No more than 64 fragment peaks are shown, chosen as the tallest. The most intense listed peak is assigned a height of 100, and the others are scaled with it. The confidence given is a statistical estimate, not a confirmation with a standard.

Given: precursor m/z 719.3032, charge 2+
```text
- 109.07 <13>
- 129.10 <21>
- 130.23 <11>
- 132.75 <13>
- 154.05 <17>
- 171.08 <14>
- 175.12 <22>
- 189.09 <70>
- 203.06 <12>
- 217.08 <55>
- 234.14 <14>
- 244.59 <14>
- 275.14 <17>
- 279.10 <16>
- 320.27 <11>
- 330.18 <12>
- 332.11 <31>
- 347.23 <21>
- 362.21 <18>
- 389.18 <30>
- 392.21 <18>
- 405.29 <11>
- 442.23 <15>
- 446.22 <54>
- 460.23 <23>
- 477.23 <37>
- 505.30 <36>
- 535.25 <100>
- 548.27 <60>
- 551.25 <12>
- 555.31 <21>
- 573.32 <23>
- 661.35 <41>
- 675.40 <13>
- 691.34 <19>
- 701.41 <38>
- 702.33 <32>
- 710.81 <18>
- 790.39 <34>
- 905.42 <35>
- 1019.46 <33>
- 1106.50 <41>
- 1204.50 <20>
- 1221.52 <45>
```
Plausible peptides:
1. SEDSNDELADNTK | 0.99
Modifications: none
Theoretical neutral mass: 1436.5903 Da
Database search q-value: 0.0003
Protein match: Copper-binding protein MbnP-like domain-containing protein (Celly_0910, F0RDJ4)
Protein positions: 99-111
Order not fixed by the main ion series: S1-E2, N11-K13
Fragment ions: 189.09 a2; 548.27 y5; 217.08 b2; 1221.52 y11; 661.35 y6; 1106.50 y10; 477.23 y4; 905.42 y8; 790.39 y7; 1019.46 y9; 332.11 b3; 129.10 y1-H2O; 1204.50 y11-NH3; 362.21 y3

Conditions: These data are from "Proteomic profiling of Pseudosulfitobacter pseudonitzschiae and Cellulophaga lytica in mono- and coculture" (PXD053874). Species in the dataset: Cellulophaga lytica and Pseudosulfitobacter pseudonitzschiae. Sample details: material: cells from agar colonies; medium: RMAR agar (1.2% agar). The proteins underwent trypsin digestion. Fragment spectra were generated by HCD and measured on Orbitrap Exploris 480.